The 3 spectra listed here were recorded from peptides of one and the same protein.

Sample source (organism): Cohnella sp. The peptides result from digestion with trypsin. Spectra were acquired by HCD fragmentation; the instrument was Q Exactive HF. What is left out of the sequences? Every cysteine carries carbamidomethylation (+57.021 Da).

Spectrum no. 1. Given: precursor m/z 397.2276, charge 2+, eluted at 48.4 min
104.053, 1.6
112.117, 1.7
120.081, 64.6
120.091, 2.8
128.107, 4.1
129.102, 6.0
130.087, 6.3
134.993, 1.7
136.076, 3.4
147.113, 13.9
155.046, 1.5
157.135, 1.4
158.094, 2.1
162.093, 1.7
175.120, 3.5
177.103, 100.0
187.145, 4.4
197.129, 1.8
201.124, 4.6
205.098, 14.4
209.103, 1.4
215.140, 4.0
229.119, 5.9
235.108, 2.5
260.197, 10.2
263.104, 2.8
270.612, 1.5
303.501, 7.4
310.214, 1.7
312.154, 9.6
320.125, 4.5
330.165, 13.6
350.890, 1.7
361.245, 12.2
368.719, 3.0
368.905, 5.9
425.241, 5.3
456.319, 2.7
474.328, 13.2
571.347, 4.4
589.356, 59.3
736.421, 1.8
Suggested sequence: GFDLTIK - near certain
Ion assignments:
120.08,imm. F
129.10,y(1)-18
130.09,y(1)-17
147.11,y(1)
177.10,a(2)
187.15,int. LT-28
197.13,int. LT-18
201.12,int. DL-28
205.10,b(2)
215.14,int. LT
229.12,int. DL
235.11,int. FD-28
260.20,y(2)
263.10,int. FD
312.15,int. DLT-18
320.13,b(3)
330.17,int. DLT
361.25,y(3)
368.72,y(6)(2+)
456.32,y(4)-18
474.33,y(4)
571.35,y(5)-18
589.36,y(5)
736.42,y(6)

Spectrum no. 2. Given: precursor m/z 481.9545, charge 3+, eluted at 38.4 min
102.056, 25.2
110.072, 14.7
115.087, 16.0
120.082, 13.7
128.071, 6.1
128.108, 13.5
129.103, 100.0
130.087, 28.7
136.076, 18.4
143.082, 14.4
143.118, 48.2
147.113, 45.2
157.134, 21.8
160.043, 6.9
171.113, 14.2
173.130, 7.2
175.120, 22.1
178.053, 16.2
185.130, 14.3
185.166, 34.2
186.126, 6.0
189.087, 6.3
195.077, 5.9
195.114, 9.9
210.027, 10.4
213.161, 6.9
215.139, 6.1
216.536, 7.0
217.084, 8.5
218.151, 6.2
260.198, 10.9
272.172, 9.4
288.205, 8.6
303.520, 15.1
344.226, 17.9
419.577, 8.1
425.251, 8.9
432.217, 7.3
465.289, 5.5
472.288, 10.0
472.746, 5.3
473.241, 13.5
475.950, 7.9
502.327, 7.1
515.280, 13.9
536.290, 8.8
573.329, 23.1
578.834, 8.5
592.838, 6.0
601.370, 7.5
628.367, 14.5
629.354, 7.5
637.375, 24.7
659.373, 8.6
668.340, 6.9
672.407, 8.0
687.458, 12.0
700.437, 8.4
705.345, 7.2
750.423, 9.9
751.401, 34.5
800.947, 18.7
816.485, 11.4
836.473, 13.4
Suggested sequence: GLKSEIEGKEILK - near certain
Ion assignments:
102.06,imm. E
129.10,y(1)-18
130.09,y(1)-17
143.12,a(2)
147.11,y(1)
171.11,b(2)
260.20,y(2)
344.23,y(6)(2+)
425.25,y(11)(3+)
465.29,y(8)(2+)
475.95,precursor-18(3+)
502.33,y(4)
515.28,b(5)
536.29,b(10)(2+)
573.33,y(10)(2+)
592.84,b(11)(2+)
628.37,b(6)
637.38,y(11)(2+)
816.49,y(7)

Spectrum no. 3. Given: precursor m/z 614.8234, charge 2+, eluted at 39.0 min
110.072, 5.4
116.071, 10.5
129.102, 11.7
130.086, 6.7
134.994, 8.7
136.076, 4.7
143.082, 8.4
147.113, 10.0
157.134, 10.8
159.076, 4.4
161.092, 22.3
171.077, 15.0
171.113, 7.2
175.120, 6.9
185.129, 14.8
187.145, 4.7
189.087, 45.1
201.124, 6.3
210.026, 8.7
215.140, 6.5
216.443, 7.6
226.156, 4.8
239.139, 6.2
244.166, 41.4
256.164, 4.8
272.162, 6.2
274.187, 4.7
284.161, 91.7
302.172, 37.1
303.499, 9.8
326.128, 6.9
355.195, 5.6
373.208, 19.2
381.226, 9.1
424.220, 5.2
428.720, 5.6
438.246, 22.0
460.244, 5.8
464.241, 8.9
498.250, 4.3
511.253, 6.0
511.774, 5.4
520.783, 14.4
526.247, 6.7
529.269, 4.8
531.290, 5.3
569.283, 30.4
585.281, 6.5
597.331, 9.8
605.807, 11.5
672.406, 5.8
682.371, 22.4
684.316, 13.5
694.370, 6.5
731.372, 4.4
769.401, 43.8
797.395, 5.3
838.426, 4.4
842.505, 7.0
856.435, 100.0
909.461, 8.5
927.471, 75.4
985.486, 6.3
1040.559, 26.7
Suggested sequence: STLASSIMGHPK - near certain
Ion assignments:
110.07,imm. H
129.10,y(1)-18
130.09,y(1)-17
147.11,y(1)
157.13,int. LA-28
159.08,int. AS
161.09,a(2)
171.08,b(2)-18
185.13,int. LA
187.15,int. TL-28
189.09,b(2)
201.12,int. SI
215.14,int. TL
226.16,y(2)-18
244.17,y(2)
272.16,int. LAS
284.16,b(3)-18
302.17,b(3)
326.13,int. MGH
355.20,b(4)-18
373.21,b(4)
381.23,y(3)
428.72,y(8)(2+)
438.25,y(4)
460.24,b(5)
464.24,y(9)(2+)
511.77,y(10)-18(2+)
520.78,y(10)(2+)
529.27,b(6)-18
569.28,y(5)
682.37,y(6)
769.40,y(7)
838.43,y(8)-18
856.44,y(8)
909.46,y(9)-18
927.47,y(9)
985.49,b(10)
1040.56,y(10)

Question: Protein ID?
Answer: Fe-S cluster assembly ATPase SufC (sufC, A0ABT6TFQ2, Cohnella hashimotonis).

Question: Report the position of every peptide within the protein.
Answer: GLKSEIEGKEILK (9-21), GFDLTIK (22-28), STLASSIMGHPK (44-55).

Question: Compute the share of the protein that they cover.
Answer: The sequence coverage is 32 of 259 residues, equal to 12%.